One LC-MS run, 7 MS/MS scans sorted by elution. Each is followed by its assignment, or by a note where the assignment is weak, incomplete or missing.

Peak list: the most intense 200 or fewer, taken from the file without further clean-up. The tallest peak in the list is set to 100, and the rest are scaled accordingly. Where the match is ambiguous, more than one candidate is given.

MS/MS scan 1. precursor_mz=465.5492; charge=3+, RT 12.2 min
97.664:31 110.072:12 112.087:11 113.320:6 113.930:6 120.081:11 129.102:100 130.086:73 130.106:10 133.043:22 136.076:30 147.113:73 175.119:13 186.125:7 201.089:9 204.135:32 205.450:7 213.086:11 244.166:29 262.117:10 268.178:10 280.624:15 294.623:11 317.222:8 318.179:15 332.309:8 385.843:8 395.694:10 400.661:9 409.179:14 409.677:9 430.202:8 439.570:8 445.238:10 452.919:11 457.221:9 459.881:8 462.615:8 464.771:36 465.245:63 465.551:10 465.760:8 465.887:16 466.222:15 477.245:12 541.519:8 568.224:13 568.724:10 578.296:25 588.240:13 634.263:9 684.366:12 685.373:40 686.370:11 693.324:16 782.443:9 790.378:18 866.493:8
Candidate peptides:
1) KRC[Carbamidomethyl]C[Carbamidomethyl]PDTC[Carbamidomethyl]GIK - near certain
Modified residues: carbamidomethylation on C3, carbamidomethylation on C4 and carbamidomethylation on C8 | Formula: C54H95N19O18S3 | Error: -0.5 ppm | Intensity explained: 50%
Peak labels:
112.09	imm(R-17)
129.10	y1-18
130.09	y1-17
130.11	y1-18 isotope
133.04	imm(C(cam))
147.11	y1
268.18	b2-17
294.62	b4-17^2+
317.22	y3
395.69	y7^2+
400.66	b6-17^2+
409.18	b6^2+
445.24	b3
459.88	precursor-17^3+
465.55	precursor^3+
465.89	precursor^3+ isotope
466.22	precursor^3+ 2nd isotope
477.25	y4
568.22	b9^2+
568.72	b9^2+ isotope
578.30	y5
588.24	b4-17
693.32	y6
790.38	y7

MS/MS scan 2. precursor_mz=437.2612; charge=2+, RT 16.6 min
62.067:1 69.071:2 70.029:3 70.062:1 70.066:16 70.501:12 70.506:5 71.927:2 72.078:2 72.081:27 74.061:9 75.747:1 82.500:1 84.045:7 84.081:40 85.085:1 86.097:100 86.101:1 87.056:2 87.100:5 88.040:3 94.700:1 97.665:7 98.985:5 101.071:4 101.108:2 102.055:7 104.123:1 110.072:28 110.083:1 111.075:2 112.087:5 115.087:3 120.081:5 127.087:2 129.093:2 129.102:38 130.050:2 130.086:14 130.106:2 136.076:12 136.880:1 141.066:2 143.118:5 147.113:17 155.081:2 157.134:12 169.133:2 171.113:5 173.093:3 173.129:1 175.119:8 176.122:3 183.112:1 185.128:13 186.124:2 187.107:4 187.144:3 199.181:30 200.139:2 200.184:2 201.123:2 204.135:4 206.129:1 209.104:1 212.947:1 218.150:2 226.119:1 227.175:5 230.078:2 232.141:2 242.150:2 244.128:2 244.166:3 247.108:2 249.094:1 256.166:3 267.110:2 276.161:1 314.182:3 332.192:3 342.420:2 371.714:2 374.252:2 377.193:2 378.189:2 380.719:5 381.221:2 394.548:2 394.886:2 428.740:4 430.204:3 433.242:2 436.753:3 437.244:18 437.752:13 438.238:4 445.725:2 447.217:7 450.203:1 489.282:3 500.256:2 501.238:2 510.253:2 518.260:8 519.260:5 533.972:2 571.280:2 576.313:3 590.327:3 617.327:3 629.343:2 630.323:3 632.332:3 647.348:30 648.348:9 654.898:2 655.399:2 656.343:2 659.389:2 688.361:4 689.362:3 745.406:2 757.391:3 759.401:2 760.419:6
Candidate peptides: unidentified

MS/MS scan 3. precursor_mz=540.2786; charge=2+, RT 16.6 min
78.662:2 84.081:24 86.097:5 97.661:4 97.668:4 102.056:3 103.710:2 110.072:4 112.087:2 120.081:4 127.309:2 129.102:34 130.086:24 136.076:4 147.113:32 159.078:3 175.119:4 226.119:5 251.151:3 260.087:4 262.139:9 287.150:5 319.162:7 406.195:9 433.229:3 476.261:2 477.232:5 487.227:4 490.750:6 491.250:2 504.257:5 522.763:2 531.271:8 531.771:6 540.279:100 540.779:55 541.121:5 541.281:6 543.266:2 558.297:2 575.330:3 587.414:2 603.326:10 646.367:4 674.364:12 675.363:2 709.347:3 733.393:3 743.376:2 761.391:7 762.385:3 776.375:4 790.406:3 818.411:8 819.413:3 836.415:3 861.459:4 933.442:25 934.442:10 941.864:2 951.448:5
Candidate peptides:
1) FREAVASGDK - near certain
Modified residues: none | Formula: C46H74N14O16 | Error: +1.8 ppm | Intensity explained: 83%
Peak labels:
84.08	imm(K-17)
102.06	imm(E)
112.09	imm(R-17)
120.08	imm(F)
129.10	y1-18
130.09	y1-17
147.11	y1
159.08	internal AS
260.09	internal SGD
262.14	y2
287.15	b2-17
319.16	y3
406.20	y4
476.26	a4
477.23	y5
487.23	b4-17
504.26	b4
531.27	precursor-18^2+
531.77	precursor-18^2+ isotope
540.28	precursor^2+
540.78	precursor^2+ isotope
541.28	precursor^2+ 2nd isotope
575.33	a5
603.33	b5
646.37	a6
674.36	b6
675.36	b6 isotope
743.38	b7-18
761.39	b7
776.38	y8
818.41	b8
819.41	b8 isotope
933.44	b9
934.44	b9 isotope

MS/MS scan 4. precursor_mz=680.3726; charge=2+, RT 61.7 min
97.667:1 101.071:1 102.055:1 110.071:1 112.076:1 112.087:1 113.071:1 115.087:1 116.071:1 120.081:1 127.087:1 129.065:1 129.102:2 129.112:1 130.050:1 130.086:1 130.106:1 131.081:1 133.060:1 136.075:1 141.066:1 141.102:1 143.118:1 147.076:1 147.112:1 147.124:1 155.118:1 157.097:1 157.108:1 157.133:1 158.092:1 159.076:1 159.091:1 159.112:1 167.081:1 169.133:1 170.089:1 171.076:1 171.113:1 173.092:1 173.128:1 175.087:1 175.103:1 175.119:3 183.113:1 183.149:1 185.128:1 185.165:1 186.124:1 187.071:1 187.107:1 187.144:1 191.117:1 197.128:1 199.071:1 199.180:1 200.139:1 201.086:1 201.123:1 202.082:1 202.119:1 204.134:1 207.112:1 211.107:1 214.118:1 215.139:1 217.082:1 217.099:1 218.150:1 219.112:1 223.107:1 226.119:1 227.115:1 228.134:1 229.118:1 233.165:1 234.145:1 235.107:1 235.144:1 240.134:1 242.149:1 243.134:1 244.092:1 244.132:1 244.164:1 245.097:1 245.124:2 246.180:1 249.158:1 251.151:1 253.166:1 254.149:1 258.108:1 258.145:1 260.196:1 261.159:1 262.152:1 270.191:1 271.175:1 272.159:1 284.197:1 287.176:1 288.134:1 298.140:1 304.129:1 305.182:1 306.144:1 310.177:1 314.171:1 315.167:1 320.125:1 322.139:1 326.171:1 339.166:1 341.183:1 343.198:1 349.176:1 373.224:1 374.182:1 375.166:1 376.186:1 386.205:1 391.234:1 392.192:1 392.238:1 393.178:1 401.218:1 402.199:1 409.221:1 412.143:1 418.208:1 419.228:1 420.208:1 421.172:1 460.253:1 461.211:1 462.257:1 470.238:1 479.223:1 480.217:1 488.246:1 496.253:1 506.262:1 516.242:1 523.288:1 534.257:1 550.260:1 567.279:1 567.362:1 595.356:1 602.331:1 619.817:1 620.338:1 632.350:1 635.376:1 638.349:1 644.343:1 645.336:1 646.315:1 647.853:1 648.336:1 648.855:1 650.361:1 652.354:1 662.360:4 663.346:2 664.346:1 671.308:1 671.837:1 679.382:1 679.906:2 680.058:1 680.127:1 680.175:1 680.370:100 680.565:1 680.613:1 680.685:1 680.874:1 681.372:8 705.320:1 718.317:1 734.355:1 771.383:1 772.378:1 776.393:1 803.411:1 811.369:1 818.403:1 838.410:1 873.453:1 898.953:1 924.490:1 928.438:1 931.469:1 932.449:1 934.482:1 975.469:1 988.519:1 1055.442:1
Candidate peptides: none found

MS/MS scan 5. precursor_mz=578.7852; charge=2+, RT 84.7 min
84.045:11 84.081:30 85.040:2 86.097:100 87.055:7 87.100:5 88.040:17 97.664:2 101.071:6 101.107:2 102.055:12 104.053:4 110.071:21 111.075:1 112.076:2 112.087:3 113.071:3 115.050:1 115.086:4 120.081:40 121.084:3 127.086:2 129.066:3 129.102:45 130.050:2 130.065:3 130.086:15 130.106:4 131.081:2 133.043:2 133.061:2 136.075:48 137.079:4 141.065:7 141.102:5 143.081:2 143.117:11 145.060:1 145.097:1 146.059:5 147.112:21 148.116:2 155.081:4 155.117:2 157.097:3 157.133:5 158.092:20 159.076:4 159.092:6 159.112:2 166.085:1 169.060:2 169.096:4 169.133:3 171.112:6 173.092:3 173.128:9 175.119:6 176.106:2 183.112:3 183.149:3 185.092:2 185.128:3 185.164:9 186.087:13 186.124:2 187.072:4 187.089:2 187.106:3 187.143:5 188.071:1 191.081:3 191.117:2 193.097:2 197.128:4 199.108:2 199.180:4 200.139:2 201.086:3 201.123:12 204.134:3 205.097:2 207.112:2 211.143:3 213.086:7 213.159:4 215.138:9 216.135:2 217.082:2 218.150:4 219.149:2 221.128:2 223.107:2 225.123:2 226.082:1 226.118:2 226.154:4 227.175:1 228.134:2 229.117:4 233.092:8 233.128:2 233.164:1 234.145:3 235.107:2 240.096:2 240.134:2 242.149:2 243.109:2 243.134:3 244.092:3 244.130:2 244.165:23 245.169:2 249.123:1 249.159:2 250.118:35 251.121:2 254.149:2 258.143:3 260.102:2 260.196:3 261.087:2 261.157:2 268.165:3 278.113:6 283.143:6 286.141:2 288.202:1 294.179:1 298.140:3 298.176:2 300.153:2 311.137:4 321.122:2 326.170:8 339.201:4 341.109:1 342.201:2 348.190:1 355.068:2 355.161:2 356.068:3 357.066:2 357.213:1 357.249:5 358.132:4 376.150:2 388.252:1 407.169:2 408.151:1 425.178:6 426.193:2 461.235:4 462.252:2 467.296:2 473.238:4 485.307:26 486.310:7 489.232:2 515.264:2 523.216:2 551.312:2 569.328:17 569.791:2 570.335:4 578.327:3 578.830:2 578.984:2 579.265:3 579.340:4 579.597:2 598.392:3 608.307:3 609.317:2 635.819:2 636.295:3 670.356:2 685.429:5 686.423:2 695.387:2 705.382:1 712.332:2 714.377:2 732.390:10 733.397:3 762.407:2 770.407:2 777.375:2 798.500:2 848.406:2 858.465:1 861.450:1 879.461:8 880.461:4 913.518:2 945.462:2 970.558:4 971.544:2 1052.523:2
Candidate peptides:
1) NYFYPDLPK - likely
Peak labels:
84.08	imm(K-17)
86.10	imm(L/I)
87.06	a1
87.10	imm(L/I) isotope
88.04	imm(D)
101.11	imm(K)
120.08	imm(F)
121.08	imm(F) isotope
129.10	y1-18
130.09	y1-17
136.08	imm(Y)
137.08	imm(Y) isotope
147.11	y1
148.12	y1 isotope
183.15	internal LP-28
185.09	internal PD-28
201.12	internal DL-28
211.14	internal LP
213.09	internal PD
226.15	y2-18
229.12	internal DL
244.17	y2
245.17	y2 isotope
250.12	a2
251.12	a2 isotope
260.10	b2-18
261.09	b2-17
278.11	b2
283.14	internal YF-28
311.14	internal YF
326.17	internal PDL
357.25	y3
376.15	internal YPD
407.17	b3-18
408.15	b3-17
425.18	b3
489.23	internal YPDL
523.22	internal FYPD
551.31	y5-18
569.33	y5
570.34	y5 isotope
714.38	y6-18
732.39	y6
733.40	y6 isotope
861.45	y7-18
879.46	y7
880.46	y7 isotope

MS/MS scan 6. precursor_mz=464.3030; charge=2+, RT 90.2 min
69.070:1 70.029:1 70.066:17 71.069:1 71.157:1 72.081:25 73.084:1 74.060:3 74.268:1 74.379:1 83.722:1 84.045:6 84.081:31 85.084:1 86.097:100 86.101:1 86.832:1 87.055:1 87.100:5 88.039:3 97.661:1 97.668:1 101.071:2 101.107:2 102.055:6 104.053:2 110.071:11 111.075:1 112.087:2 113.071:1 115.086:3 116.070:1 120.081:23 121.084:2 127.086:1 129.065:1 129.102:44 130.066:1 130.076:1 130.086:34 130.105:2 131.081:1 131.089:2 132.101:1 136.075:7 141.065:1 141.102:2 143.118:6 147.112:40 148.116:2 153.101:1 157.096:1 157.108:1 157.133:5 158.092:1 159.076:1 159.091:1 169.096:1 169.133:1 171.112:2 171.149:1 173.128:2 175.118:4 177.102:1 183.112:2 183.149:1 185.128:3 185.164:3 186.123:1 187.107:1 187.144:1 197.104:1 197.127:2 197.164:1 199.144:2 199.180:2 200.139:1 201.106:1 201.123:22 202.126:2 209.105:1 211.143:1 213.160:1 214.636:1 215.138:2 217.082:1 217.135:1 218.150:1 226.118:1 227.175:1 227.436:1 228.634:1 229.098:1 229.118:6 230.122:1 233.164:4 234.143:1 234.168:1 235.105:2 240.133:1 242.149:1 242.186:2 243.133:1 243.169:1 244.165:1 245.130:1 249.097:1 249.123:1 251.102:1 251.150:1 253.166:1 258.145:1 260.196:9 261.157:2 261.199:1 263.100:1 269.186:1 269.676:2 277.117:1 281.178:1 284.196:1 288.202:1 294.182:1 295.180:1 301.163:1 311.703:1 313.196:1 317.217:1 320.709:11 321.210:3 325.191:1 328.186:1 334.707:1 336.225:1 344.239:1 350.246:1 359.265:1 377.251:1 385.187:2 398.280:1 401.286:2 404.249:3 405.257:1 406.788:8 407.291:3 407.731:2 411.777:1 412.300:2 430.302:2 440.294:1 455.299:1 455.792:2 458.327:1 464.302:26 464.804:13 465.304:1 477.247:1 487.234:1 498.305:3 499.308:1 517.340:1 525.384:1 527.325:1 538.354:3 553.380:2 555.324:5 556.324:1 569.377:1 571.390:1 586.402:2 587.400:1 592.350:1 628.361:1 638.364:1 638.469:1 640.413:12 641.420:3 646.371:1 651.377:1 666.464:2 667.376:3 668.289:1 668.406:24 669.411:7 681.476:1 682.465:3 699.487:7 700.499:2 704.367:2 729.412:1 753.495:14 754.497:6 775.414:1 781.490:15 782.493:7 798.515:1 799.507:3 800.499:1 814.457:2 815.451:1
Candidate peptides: none found

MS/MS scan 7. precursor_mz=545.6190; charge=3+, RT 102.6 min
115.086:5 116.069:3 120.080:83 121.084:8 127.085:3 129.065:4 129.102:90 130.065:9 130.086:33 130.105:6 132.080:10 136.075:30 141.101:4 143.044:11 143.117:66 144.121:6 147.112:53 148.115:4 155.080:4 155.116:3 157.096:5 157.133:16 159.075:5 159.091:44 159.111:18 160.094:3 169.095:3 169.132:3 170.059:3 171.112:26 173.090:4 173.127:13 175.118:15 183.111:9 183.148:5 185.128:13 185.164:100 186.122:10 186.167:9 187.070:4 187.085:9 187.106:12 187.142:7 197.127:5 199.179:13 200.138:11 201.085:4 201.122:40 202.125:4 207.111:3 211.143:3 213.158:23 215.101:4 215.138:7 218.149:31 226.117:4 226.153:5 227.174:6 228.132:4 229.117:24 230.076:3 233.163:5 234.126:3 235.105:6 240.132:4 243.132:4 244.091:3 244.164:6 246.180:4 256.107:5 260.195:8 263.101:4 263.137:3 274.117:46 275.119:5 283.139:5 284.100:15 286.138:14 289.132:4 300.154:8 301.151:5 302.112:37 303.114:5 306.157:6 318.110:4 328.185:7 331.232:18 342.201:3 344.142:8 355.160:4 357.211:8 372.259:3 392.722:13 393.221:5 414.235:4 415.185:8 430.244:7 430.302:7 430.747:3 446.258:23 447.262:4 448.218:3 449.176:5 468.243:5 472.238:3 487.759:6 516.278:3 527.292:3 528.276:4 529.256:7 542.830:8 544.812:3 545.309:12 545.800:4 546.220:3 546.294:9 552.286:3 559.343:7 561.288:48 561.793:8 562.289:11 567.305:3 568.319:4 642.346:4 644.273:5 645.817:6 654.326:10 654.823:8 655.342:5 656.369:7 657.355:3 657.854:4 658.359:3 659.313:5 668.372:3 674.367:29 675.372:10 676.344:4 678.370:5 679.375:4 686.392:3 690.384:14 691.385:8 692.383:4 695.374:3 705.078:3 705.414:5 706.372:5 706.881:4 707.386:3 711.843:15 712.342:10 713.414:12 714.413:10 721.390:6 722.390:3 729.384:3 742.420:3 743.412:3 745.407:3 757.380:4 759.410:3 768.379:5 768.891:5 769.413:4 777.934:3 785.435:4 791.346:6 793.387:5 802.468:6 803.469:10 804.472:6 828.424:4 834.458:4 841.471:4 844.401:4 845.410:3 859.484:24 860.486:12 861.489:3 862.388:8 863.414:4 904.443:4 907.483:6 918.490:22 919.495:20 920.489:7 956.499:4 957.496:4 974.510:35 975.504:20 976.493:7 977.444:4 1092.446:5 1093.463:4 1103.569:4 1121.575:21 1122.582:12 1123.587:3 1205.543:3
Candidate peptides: none found

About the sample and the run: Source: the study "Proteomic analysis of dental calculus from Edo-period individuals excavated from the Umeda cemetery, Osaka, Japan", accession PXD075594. Calculus (<10 mg) decalcified with EDTA (Tryps-IN protocol); EDTA supernatant and washed pellet fractions digested with trypsin and Lys-C, C18 StageTip cleanup; LC-MS/MS on Orbitrap Q Exactive Plus. Sample details: organism: Homo sapiens; material: dental calculus (archaeological). Digest: trypsin. Data were collected with HCD fragmentation on Q Exactive Plus.